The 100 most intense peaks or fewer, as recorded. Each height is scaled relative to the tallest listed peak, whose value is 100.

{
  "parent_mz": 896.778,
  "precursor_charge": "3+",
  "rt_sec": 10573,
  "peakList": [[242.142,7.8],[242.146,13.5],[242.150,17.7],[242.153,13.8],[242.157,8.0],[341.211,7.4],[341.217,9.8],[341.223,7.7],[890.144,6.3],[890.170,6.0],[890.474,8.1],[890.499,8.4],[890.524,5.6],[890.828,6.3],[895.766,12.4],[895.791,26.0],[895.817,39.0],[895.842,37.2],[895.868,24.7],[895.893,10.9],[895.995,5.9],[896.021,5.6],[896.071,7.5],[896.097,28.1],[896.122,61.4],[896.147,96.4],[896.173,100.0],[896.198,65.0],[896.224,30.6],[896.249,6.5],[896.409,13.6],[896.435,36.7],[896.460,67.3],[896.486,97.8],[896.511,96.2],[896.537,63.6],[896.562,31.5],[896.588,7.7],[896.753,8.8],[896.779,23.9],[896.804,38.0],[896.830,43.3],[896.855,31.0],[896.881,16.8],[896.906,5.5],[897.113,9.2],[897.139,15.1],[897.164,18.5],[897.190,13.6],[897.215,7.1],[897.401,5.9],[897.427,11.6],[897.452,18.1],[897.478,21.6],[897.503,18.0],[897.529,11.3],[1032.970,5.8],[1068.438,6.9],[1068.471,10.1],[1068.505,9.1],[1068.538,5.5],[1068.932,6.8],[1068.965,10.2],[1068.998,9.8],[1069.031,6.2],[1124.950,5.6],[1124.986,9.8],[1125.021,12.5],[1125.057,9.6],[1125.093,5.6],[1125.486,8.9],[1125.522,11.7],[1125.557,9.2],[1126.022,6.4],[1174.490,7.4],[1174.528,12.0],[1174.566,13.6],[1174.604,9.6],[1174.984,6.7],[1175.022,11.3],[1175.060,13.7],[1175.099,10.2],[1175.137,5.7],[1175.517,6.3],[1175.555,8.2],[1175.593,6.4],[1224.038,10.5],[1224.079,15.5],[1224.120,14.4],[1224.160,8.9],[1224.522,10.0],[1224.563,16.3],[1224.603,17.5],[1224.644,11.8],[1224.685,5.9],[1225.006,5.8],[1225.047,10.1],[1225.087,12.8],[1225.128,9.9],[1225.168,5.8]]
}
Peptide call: IQVVLASDLYEERLEGDEPEPMR (low, 60%)
Observed mass: 2687.312 Da
What each peak is:
896.779	prec+++
242.150	b2+
1224.079	y21++
1174.566	y20++
1125.021	y19++
1068.471	y18++
341.217	b3+
1032.970	y17++

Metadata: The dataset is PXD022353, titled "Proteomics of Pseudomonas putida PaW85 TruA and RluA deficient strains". Sample species: Pseudomonas putida KT2440. Sample conditions: strain: PaW85 (KT2440 isogenic); material: whole cells; genotype: wild type; medium: M9 glucose + casamino acids; time: mid-log phase. Protein digestion was performed with trypsin. Source instrument: LTQ Orbitrap XL.